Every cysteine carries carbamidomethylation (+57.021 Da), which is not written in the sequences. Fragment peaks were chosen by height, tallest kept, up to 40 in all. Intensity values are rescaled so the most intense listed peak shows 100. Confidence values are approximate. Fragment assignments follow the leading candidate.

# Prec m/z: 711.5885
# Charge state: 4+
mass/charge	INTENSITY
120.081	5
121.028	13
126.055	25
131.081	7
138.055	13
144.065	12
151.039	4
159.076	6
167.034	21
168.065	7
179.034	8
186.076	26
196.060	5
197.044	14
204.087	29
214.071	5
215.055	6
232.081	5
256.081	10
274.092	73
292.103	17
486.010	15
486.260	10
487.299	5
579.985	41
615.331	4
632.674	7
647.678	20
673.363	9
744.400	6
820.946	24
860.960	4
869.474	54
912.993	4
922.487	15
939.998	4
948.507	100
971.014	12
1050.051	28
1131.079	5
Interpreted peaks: nothing assigned
Best match: unassigned

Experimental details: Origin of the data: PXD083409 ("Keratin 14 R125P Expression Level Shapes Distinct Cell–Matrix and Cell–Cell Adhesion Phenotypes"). The sample material stems from Homo sapiens. The sample: material: integrin adhesion complexes from keratinocytes; time: 72 h culture; extract: DTBP-crosslinked integrin adhesion complex isolation, in-gel trypsin digestion. Proteins were digested with trypsin. Source instrument: Q Exactive HF.